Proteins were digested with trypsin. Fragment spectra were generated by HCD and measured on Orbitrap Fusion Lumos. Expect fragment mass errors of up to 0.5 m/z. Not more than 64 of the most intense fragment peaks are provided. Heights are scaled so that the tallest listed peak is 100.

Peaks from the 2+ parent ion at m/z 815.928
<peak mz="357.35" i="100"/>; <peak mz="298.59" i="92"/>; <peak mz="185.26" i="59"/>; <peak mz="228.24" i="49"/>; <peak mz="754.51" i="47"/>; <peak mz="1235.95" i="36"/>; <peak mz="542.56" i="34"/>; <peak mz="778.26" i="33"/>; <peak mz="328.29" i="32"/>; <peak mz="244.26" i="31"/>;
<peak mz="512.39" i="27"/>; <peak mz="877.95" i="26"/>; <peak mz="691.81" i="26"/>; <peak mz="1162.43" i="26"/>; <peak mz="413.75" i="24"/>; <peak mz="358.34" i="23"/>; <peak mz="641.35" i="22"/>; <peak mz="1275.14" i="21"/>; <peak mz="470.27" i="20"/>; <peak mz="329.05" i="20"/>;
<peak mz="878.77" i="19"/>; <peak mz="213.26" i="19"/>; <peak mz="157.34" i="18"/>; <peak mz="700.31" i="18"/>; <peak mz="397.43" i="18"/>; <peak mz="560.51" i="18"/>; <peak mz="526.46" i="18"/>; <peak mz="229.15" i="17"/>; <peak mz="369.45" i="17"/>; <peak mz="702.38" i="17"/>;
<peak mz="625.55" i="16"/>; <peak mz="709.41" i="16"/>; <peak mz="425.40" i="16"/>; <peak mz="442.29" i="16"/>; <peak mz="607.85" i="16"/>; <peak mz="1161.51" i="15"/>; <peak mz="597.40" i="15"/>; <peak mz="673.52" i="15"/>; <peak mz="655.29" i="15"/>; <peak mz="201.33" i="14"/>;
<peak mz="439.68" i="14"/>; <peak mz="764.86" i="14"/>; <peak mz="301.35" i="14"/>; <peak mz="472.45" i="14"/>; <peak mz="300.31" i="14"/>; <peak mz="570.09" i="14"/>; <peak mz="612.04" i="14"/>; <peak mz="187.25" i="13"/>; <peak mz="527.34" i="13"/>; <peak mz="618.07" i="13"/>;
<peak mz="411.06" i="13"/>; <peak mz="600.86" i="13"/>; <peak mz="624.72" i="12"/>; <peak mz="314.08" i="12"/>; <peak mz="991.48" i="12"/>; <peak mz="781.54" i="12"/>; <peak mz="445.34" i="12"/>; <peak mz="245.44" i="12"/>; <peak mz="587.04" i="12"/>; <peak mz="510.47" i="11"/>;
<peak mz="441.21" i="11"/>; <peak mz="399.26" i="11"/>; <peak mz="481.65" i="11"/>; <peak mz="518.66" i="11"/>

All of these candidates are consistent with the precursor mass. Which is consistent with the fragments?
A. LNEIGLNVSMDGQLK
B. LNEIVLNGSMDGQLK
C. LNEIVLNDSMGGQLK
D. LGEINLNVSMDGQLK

Best fit: A
Matches (b and y ions) = 14 for A, 10 for B, 7 for C and 9 for D.

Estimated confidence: confident, 99%
Peak labels:
mz,ion
357.35,b3
228.24,b2
754.51,b7
778.26,y7
358.34,b3 iso1
470.27,b4
560.51,y5
442.29,a4
1161.51,y11
673.52,y6-H2O
991.48,y9
445.34,y4
510.47,b5-NH3